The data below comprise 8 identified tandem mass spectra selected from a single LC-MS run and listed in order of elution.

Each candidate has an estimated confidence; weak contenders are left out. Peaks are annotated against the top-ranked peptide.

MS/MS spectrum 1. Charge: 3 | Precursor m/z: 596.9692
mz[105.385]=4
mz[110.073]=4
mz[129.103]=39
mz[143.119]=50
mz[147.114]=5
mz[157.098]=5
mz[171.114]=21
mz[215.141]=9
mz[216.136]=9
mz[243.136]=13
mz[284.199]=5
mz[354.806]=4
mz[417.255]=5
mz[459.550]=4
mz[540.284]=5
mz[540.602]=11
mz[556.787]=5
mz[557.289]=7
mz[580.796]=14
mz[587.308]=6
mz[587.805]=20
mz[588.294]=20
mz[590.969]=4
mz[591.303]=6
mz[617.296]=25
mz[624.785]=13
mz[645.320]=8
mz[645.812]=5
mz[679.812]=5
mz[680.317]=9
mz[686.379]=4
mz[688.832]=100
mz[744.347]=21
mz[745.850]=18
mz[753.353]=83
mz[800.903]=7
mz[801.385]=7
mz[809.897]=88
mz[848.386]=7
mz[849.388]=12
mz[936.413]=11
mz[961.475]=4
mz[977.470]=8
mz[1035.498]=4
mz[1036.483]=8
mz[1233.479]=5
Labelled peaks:
y1 147.114
y3 417.255
y9 2+ 580.796
y10 2+ 645.320
y11 2+ 688.832
y12 2+ 753.353
y13 2+ 809.897
b2 171.114
b3 284.199
y1-H2O 129.103
y11-NH3 2+ 680.317
y12-H2O 2+ 744.347
y13-NH3 2+ 801.385
a2 143.119
p-H2O 3+ 590.969
int. LE-CO 215.141
int. LE 243.136
p-H2O 3+ isotope 591.303
Likeliest peptide: GILESESNREQENRK
ID confidence: very strong
Other candidates: none
Source protein: PD-(D/E)XK nuclease family transposase (DEACI_0120, A0A8S0WKN4) | Measured neutral mass: 1787.886 Da | Order taken from the database: G1-I2, S7-E12, N13-R14

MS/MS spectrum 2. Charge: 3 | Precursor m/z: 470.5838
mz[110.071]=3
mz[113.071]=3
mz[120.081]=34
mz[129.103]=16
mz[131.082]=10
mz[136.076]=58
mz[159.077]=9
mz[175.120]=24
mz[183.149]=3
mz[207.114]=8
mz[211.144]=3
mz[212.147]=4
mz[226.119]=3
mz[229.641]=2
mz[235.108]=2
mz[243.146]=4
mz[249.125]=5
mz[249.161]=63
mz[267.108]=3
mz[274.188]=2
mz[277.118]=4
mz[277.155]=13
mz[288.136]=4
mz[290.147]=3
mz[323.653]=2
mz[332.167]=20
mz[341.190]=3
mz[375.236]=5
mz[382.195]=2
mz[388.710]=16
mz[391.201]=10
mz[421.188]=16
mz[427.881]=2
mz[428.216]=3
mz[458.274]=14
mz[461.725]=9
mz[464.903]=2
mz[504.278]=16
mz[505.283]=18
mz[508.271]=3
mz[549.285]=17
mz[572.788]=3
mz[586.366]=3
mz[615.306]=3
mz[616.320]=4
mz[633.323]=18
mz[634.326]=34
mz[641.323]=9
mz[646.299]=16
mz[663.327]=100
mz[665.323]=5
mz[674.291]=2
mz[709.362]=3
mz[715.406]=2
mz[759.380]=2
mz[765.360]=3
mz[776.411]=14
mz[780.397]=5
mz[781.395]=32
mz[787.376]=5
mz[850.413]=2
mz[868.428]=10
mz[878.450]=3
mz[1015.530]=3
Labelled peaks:
y1 175.120
y2 274.188
y4 458.274
y4 2+ 229.641
y5 586.366
y6 715.406
y8 1015.530
y8 2+ 508.271
y9 2+ 572.788
y9 3+ 382.195
y10 2+ 641.323
y10 3+ 427.881
p-NH3 3+ 464.903
H immonium 110.071
Y immonium 136.076
y10 3+ isotope 428.216
Likeliest peptide: KHEHYEKPSVR
ID confidence: very strong
Other candidates: none
Source protein: Small ribosomal subunit protein bS21 (rpsU, A0A8S0W5U5) | Measured neutral mass: 1408.730 Da | Order taken from the database: H4-Y5, P8-S9

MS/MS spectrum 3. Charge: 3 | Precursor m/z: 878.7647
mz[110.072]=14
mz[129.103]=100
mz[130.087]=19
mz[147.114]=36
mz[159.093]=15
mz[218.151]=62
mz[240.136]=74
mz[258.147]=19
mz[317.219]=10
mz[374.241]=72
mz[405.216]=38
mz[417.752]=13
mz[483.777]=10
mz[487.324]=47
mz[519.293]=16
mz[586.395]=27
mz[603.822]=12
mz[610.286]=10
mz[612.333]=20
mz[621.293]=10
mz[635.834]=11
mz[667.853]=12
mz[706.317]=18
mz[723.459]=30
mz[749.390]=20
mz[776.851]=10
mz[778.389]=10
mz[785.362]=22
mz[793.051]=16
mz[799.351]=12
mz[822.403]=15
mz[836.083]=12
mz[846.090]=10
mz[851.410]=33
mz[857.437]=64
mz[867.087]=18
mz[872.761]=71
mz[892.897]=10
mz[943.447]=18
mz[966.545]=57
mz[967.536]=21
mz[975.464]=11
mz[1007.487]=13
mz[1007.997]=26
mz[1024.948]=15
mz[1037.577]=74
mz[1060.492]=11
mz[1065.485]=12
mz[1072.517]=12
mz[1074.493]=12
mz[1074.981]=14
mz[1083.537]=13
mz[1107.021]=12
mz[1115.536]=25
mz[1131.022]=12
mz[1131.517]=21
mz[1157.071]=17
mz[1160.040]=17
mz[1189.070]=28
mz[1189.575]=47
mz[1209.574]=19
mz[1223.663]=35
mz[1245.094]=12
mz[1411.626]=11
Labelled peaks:
y1 147.114
y2 218.151
y3 317.219
y4 374.241
y5 487.324
y6 586.395
y7 723.459
y9 966.545
y9 2+ 483.777
y10 1037.577
y10 2+ 519.293
y11 1223.663
y11 2+ 612.333
y14 2+ 778.389
y17 2+ 943.447
y18 2+ 1007.487
y20 2+ 1115.536
y21 2+ 1189.070
y21 3+ 793.051
b2 258.147
b3 405.216
b5 621.293
b6 749.390
b12 1411.626
b12 2+ 706.317
b13 2+ 799.351
b17 2+ 1024.948
b18 2+ 1074.493
b19 2+ 1131.022
y1-H2O 129.103
y1-NH3 130.087
y8-NH3 2+ 417.752
y11-NH3 2+ 603.822
y12-NH3 2+ 667.853
y20-CH4SO 2+ 1083.537
y20-NH3 2+ 1107.021
y21-CH4SO 2+ 1157.071
b2-H2O 240.136
b8-NH3 975.464
b18-H2O 2+ 1065.485
p-CH4SO 3+ 857.437
p-H2O 3+ 872.761
H immonium 110.072
W immonium 159.093
y18 2+ isotope 1007.997
b19 2+ isotope 1131.517
y21 2+ isotope 1189.575
Likeliest peptide: EKFSEKNESGM[Oxidation]QWADQHVIGVAK
ID confidence: very strong
Other candidates: none
Source protein: Ferritin- like diiron domain protein (DEACI_0288, A0A8S0WDX7) | Measured neutral mass: 2633.272 Da | Order taken from the database: E1-K2, S4-E5, N7-S9, G10-Q12, D15-Q16

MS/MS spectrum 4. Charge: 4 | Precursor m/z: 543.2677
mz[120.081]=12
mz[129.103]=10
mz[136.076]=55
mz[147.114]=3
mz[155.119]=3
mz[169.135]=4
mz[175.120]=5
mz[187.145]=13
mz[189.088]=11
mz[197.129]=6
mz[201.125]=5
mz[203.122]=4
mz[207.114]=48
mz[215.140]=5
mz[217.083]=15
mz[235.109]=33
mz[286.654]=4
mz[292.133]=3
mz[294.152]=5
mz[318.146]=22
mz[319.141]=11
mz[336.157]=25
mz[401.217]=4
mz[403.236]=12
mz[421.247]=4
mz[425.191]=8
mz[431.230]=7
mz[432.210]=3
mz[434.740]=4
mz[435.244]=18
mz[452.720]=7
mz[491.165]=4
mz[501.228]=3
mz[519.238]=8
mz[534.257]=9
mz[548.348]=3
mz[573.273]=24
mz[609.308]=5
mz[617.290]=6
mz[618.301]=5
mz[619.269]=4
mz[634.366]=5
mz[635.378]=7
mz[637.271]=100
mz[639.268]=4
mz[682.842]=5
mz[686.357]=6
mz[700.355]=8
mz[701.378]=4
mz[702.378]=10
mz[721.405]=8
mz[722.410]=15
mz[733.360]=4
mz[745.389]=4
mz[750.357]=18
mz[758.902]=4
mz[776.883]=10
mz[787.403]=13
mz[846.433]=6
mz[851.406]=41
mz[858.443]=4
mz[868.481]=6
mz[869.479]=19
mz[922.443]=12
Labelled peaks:
y1 175.120
y3 401.217
y5 617.290
y6 745.389
y7 846.433
y10 2+ 609.308
y11 2+ 682.842
y12 2+ 733.360
y13 2+ 776.883
b4 519.238
b5 618.301
b4-H2O 501.228
F immonium 120.081
Likeliest peptide: RQM[Oxidation]SVSTFEEITKSEPER
ID confidence: strong
Other candidates: none
Source protein: Large ribosomal subunit protein uL2 (rplB, A0A8S0WLR4) | Measured neutral mass: 2169.042 Da | Order taken from the database: R1-S4, E9-I11, S14-E15, P16-E17
Probably mixed in: YATLPDMM[Oxidation]K, charge 2, m/z 543.26; its peaks: y1 147.114, b2 235.109, y2 294.152, b3 336.157, y3 425.191, y5 637.271, y6 750.357, y7 851.406, y8 922.443

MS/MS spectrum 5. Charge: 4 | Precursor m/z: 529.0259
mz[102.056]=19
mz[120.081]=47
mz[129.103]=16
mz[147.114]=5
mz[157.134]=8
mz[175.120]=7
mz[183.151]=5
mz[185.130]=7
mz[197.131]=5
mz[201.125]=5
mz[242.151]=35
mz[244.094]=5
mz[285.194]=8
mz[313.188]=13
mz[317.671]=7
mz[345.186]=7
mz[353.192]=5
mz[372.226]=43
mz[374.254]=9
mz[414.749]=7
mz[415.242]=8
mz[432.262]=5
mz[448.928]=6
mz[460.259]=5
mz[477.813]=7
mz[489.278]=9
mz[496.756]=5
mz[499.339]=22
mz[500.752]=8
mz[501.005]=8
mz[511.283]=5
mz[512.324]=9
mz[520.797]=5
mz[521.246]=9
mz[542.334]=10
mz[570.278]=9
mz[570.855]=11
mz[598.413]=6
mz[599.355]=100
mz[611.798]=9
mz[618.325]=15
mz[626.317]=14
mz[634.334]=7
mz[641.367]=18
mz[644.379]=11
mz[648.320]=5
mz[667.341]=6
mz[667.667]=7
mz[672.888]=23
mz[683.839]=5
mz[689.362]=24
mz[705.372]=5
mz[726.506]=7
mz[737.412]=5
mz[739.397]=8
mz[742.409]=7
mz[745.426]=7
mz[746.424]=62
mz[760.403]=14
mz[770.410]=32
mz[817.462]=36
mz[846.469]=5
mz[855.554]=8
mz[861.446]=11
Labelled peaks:
y1 147.114
y3 374.254
y4 489.278
y5 618.325
y6 689.362
y6 2+ 345.186
y7 760.403
y8 861.446
y12 2+ 648.320
y13 2+ 683.839
y19 3+ 667.341
y19 4+ 500.752
b6 634.334
b6 2+ 317.671
y1-H2O 129.103
a2 183.151
E immonium 102.056
F immonium 120.081
y19 4+ isotope 501.005
Likeliest peptide: IPSAQHLAFSAETAAEDARK
ID confidence: very strong
Other candidates: none
Source protein: Carbon monoxide dehydrogenase (DEACI_1305, A0A8S0WZ83) | Measured neutral mass: 2112.074 Da | Order taken from the database: P2-H6, F9-E12, A18-R19
Probably mixed in: AGLAFGGIPAGK, charge 2, m/z 529.81; its peaks: b3 242.151, b4 313.188, y4 372.226, b5 460.259, y6 542.334, y7 599.355, y8 746.424, y9 817.462

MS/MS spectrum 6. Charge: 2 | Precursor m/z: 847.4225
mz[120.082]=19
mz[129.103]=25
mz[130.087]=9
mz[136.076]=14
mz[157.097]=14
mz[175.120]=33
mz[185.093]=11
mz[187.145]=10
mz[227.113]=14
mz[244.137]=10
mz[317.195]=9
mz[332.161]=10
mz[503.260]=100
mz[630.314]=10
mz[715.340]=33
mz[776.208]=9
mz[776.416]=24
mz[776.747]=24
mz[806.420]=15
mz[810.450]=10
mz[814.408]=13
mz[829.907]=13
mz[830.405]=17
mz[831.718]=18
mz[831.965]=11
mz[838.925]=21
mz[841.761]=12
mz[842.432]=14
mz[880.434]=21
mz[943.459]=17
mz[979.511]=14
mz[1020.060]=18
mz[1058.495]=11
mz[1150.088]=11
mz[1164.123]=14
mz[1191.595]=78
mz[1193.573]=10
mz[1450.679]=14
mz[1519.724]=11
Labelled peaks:
y1 175.120
y3 317.195
y5 503.260
y7 715.340
y8 814.408
y9 943.459
b8 880.434
b9 979.511
b11 1191.595
b15 1519.724
b2-NH3 227.113
F immonium 120.082
Likeliest peptide: SRGFGFVEVPDGEAAR
ID confidence: strong
Other candidates: none
Source protein: RNA recognition motif. (A.k.a. RRM, RBD, or RNP domain) (DEACI_0018, A0A8S0XA02) | Measured neutral mass: 1692.830 Da | Order taken from the database: S1-V7, P10-D11, G12-E13

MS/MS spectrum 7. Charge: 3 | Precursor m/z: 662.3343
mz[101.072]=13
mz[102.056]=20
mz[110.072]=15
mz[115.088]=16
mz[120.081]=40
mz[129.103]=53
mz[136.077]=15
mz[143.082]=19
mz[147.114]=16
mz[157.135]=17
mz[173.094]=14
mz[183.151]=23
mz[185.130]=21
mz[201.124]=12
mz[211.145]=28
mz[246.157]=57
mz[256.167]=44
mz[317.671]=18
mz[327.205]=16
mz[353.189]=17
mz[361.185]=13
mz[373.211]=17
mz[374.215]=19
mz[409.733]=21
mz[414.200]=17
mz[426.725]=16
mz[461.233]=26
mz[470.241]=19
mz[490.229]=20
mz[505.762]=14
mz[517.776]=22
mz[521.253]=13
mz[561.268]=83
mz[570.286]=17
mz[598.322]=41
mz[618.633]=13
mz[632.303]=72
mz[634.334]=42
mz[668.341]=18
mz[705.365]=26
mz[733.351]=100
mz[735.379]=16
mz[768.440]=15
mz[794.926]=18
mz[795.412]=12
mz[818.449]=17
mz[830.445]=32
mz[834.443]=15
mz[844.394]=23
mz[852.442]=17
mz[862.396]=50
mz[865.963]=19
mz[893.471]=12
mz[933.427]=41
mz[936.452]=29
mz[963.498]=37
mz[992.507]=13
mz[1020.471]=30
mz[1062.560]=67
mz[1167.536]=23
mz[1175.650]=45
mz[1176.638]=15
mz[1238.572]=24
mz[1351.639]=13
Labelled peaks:
y2 246.157
y3 361.185
y4 490.229
y5 561.268
y6 632.303
y7 733.351
y8 862.396
y9 933.427
y10 1020.471
y11 1167.536
y12 1238.572
y18 2+ 936.452
b2 211.145
b6 634.334
b6 2+ 317.671
b7 2+ 374.215
b8 818.449
b8 2+ 409.733
b10-H2O 2+ 517.776
b13-H2O 2+ 668.341
a2 183.151
int. LA-CO 157.135
int. TA 173.094
int. LA 185.130
int. PSAQH 521.253
Q immonium 101.072
E immonium 102.056
H immonium 110.072
F immonium 120.081
Likeliest peptide: IPSAQHLAFSAETAAEDAR
ID confidence: very strong
Other candidates: none
Source protein: Carbon monoxide dehydrogenase (DEACI_1305, A0A8S0WZ83) | Measured neutral mass: 1983.981 Da | Order taken from the database: S3-H6, A18-R19
Probably mixed in: AALAAGADGLIVEVHPQPEK, charge 3, m/z 662.70; its peaks: b2 143.082, y1 147.114, b3 256.167, b4 327.205, y3 373.211, y5 598.322, y6 735.379, y8 963.498, y9 1062.560, y10 1175.650

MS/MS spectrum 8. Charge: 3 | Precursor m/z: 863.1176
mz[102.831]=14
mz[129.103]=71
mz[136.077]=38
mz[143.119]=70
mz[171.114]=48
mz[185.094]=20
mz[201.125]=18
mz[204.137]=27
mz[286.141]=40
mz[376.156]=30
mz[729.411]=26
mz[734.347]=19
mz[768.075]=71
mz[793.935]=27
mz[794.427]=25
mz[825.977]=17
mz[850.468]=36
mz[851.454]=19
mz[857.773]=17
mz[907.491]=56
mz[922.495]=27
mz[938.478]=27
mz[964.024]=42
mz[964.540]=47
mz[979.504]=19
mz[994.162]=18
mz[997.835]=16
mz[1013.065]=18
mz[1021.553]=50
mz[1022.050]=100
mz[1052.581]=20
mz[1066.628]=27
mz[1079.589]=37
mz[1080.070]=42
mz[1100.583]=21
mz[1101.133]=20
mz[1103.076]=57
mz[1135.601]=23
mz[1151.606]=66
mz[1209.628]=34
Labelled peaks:
y2 204.137
y7 734.347
y13 2+ 729.411
y14 2+ 793.935
y15 2+ 850.468
y16 2+ 907.491
y17 2+ 964.024
y18 2+ 1021.553
y19 2+ 1103.076
y20 2+ 1151.606
y20 3+ 768.075
b2 171.114
b3 286.141
y1-H2O 129.103
a2 143.119
Y immonium 136.077
y18 2+ isotope 1022.050
Likeliest peptide: GLDPYDINIEELVRLLEQGTDGK
ID confidence: strong
Other candidates: none
Source protein: YvlB/LiaX N-terminal domain-containing protein (DEACI_0703, A0A8S0WLK9) | Measured neutral mass: 2586.331 Da | Order taken from the database: G1-L2, E11-L16, E17-D21, G22-K23

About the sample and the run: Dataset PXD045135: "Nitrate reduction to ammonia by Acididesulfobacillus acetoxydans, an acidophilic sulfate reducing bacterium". Species of origin: Acididesulfobacillus acetoxydans. The sample: strain: DSM 29876; material: cells; medium: anoxic basal medium with glycerol and yeast extract; time: mid-exponential phase; treatment: sulfate as electron acceptor (20 mM sulfate). The enzyme used for digestion was trypsin. Instrument: Orbitrap Exploris 480, HCD.